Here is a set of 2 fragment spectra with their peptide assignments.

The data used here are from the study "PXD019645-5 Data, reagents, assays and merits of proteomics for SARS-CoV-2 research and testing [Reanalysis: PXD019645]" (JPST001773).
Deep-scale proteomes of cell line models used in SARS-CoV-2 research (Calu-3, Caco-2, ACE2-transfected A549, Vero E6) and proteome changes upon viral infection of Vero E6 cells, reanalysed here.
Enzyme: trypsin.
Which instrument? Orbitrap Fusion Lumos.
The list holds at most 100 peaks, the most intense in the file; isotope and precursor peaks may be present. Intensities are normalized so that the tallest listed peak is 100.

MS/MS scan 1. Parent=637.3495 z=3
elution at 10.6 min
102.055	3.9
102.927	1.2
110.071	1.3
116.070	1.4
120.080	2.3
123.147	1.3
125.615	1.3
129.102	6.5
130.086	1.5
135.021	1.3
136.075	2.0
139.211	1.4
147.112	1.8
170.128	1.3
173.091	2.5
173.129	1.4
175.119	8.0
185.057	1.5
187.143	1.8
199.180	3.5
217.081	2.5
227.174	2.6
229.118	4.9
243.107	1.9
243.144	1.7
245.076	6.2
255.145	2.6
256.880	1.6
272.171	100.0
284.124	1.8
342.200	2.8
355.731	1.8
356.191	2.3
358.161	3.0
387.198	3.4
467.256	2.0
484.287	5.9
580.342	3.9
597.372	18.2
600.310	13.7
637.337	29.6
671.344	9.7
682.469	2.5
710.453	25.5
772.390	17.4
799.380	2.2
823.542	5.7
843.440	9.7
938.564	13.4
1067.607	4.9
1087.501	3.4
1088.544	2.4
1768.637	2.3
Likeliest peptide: KNQILIIDEATANVDPR - 99%
Theoretical neutral mass: 1909.0269 Da
Matched intensity: 77%
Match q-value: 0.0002
Fragment assignments: y2 at 272.171; b6 at 710.453; b5 at 597.372; y7 at 772.390; y5 at 600.310; b8 at 938.564; y6 at 671.344; y1 at 175.119; int. DE at 245.076; b4 at 484.287; b7 at 823.542; b9 at 1067.607; int. ID at 229.118; immonium E at 102.055; b5-NH3 at 580.342; int. IL-CO at 199.180; y3 at 387.198; y10 at 1087.501; int. IDE at 358.161; int. IID at 342.200; y2-NH3 at 255.145; int. IL at 227.174; int. AT at 173.091; int. DE-CO at 217.081; int. NQI at 356.191; b4-NH3 at 467.256; int. NQ at 243.107; b6²⁺ at 355.731; b2 at 243.144

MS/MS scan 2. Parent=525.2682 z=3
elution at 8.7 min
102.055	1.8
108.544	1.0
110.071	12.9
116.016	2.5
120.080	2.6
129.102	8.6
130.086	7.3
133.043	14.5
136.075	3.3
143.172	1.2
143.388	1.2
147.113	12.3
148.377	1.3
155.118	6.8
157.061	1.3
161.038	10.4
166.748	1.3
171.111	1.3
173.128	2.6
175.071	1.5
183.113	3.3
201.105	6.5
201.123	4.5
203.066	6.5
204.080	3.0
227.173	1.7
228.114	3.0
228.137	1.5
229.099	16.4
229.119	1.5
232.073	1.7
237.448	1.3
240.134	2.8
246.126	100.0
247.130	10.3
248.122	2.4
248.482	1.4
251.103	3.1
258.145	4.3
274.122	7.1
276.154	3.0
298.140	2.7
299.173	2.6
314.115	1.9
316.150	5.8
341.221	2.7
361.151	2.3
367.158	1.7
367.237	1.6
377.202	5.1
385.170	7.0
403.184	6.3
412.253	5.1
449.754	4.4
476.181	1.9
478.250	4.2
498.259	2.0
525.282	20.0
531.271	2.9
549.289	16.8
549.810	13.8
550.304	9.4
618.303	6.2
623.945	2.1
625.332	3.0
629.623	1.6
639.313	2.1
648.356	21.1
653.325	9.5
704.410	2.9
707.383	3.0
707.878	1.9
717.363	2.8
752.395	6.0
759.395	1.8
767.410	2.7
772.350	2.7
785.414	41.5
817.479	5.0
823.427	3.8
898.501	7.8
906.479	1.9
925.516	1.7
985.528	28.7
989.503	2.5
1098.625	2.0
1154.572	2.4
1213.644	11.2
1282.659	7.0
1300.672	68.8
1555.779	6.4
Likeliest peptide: C[+57.0215]ISDLSLHVATTEK - 99%
Theoretical neutral mass: 1572.7818 Da
Matched intensity: 70%
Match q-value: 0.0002
Fragment assignments: a2 at 246.126; y12 at 1300.672; y7 at 785.414; y9 at 985.528; y6 at 648.356; y5 at 549.289; a1 at 133.043; y10²⁺ at 549.810; immonium H at 110.071; y1 at 147.113; y11 at 1213.644; a2 13C at 247.130; y1-H2O at 129.102; y8 at 898.501; y1-NH3 at 130.086; b2 at 274.122; y12-H2O at 1282.659; int. SD at 203.066; int. SDLS at 403.184; int. ISD at 316.150; y3 at 377.202; int. IS at 201.123; y8²⁺ at 449.754; y2-H2O at 258.145; y4 at 478.250; int. IS-H2O at 183.113; y2 at 276.154; y13²⁺ at 707.383; y5-H2O at 531.271; y7-H2O at 767.410; int. ISD-H2O at 298.140; int. IS-CO at 173.128; b3 at 361.151; y10 at 1098.625; y13²⁺ 13C at 707.878; b4 at 476.181; immonium E at 102.055; int. SD-CO at 175.071; int. DL at 229.119; int. VA at 171.111